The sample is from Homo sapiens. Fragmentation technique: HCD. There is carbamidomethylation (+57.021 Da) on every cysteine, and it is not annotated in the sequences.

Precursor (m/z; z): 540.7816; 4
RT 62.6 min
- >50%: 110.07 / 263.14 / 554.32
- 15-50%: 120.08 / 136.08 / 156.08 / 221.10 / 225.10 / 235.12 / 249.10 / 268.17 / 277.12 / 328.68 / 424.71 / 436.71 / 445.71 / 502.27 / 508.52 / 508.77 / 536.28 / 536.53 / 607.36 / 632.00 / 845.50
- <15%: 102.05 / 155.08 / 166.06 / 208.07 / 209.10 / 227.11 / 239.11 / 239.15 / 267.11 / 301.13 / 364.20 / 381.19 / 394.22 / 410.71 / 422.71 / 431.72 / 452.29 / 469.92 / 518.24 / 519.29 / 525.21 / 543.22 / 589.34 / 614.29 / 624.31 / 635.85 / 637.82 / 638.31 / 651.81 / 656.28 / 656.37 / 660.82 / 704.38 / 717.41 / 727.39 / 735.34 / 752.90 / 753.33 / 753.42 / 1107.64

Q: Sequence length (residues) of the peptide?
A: Length: 18 residues.

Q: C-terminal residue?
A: Residue: phenylalanine (F).

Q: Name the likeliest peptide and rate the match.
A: [Acetyl]-SHFELPHYPGLLAHQKPF, 0.99

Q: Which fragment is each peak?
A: 110.07 is imm(H); 554.32 is y10 2+; 263.14 is y2; 136.08 is imm(Y); 536.28 is precursor-H2O 4+; 536.53 is precursor-NH3 4+; 508.77 is y17 4+ iso1; 249.10 is b2-H2O; 120.08 is imm(F); 436.71 is b7-H2O 2+; 445.71 is b7 2+; 328.68 is y5 2+; 632.00 is y16 3+; 508.52 is y17 4+; 277.12 is FE internal; 268.17 is PGL internal; 235.12 is PH internal; 502.27 is y13 3+; 635.85 is y11 2+; 364.20 is y6 2+; 727.39 is y6; 660.82 is b11 2+; 651.81 is b11-H2O 2+; 267.11 is b2; 1107.64 is y10; 452.29 is PGLLA internal; 239.11 is a2; 394.22 is HQK internal; 518.24 is b8-H2O 2+; 102.05 is a1; 543.22 is b4; 525.21 is b4-H2O; 301.13 is HY internal; 735.34 is b6-H2O; 155.08 is PG internal; 519.29 is y4; 704.38 is y12 2+; 469.92 is y12 3+; 209.10 is AH internal